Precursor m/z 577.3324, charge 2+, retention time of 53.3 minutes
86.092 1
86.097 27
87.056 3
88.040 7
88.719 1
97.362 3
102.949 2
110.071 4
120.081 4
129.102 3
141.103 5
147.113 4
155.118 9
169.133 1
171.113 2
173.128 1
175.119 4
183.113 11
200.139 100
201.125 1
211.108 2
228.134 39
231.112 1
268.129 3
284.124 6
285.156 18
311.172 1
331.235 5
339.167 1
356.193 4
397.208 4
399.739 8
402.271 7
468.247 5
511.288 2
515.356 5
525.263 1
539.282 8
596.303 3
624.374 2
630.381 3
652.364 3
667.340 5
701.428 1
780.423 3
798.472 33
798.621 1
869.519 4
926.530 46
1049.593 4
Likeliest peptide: NIGAPADIAALK, 99%
Chemical formula: C51H88N14O16 | Calculated monoisotopic mass: 1152.6503 Da | Share of listed intensity explained: 81% | Taxon: Paracoccus denitrificans | Measured neutral mass: 1152.650 Da
Peaks accounted for:
86.097 immonium L/I
87.056 a1
88.040 immonium D
129.102 y1-H2O
147.113 y1
171.113 int IG
200.139 a2
211.108 b2-NH3
228.134 b2
268.129 b3-NH3
284.124 int PAD
285.156 b3
331.235 y3
339.167 b4-NH3
356.193 b4
397.208 int PADI
399.739 y8²⁺
402.271 y4
468.247 int PADIA
515.356 y5
539.282 int PADIAA
630.381 y6
798.472 y8
926.530 y10

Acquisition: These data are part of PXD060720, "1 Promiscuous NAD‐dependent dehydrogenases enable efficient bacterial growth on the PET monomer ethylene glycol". organism=Paracoccus denitrificans SD1. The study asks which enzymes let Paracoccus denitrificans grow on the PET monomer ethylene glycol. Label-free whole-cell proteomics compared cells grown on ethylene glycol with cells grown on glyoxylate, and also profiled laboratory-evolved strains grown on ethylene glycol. The sample: material: cells. The digest was prepared with trypsin. MS instrument: Orbitrap Exploris 480 | fragmentation: HCD.